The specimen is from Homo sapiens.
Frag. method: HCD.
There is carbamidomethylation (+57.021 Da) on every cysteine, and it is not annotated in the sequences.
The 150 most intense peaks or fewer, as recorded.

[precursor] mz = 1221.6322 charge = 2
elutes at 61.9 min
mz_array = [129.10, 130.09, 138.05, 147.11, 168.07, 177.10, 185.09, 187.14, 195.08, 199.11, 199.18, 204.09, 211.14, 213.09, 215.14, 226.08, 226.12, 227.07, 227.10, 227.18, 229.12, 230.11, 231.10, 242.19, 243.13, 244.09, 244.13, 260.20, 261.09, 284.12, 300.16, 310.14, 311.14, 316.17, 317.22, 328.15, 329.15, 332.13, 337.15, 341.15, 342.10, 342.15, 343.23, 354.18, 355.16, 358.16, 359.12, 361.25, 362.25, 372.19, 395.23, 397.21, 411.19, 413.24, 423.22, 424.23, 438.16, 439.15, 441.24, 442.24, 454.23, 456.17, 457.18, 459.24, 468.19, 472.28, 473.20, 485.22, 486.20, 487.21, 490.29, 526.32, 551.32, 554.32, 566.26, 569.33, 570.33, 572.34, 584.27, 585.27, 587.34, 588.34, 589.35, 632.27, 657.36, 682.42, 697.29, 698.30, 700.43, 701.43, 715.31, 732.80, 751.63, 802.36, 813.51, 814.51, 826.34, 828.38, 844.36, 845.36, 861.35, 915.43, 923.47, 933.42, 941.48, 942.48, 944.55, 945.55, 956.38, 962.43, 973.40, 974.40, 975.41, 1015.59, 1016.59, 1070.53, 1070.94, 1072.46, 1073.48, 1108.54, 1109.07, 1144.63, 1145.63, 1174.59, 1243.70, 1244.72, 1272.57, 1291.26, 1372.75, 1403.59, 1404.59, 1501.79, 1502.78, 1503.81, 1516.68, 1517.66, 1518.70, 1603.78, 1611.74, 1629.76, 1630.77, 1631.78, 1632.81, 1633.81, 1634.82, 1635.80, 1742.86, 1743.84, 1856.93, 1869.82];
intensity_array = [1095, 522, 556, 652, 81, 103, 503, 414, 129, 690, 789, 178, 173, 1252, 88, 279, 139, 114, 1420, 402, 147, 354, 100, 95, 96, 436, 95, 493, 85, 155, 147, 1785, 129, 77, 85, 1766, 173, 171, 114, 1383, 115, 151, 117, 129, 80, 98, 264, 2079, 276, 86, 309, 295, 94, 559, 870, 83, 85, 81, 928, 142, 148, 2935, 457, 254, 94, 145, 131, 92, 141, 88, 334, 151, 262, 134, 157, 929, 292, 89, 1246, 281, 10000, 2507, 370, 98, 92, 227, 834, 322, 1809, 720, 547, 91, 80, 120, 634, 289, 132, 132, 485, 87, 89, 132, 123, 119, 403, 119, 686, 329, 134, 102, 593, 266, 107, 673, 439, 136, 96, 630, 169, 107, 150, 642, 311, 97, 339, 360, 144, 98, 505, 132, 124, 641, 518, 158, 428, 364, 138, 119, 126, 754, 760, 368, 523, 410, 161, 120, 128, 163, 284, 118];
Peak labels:
ion	m/z
y1-18	129.10
y1-17	130.09
y1	147.11
int. PD-28	185.09
int. TL-28	187.14
int. PE-28	199.11
a2	199.18
int. LP	211.14
int. PD	213.09
int. TL	215.14
int. PE	227.10
b2	227.18
int. EV	229.12
int. ET	231.10
y2-18	242.19
int. DQ	244.09
int. DK	244.13
y2	260.20
int. ME	261.09
int. VEA	300.16
int. PET-18	310.14
int. PET-18 M+1	311.14
int. AML	316.17
int. PET	328.15
int. PET M+1	329.15
int. EAM	332.13
int. PDQ	341.15
int. PDQ M+1	342.15
y3-18	343.23
int. EEV	358.16
int. DQD	359.12
y3	361.25
y3 M+1	362.25
int. QDK	372.19
int. LPET	441.24
int. LPET M+1	442.24
int. LPDQ	454.23
int. PDQD	456.17
int. PDQD M+1	457.18
y4-18	472.28
y4	490.29
y5-18	569.33
y5-18 M+1	570.33
int. PDQDK	584.27
int. PDQDK M+1	585.27
y5	587.34
y5 M+1	588.34
y5 M+2	589.35
y6	700.43
y6 M+1	701.43
int. PDQDKM	715.31
y7	813.51
y7 M+1	814.51
b8-18	923.47
b8	941.48
b8 M+1	942.48
y8	944.55
y8 M+1	945.55
y9	1015.59
y9 M+1	1016.59
y19^2	1108.54
y10	1144.63
y10 M+1	1145.63
y11	1243.70
y11 M+1	1244.72
y12	1372.75
y13	1501.79
y13 M+1	1502.78
b14-18	1611.74
b14	1629.76
b14 M+1	1630.77
b14 M+2	1631.78
y14	1632.81
y14 M+1	1633.81
y14 M+2	1634.82
Candidate: ILPDQDKMEEVEAMLLPETLK
Certainty: confident
Modifications: none; Formula: C107H180N24O36S2; Mass error: +2.7 ppm; Explained intensity: 78%; Cleavages seen: 15 of 20; Source protein: Alpha-1-antichymotrypsin (SERPINA3, P01011); Species: Homo sapiens; Measured neutral mass: 2441.250 Da; Order not fixed by the main ion series: P3-K7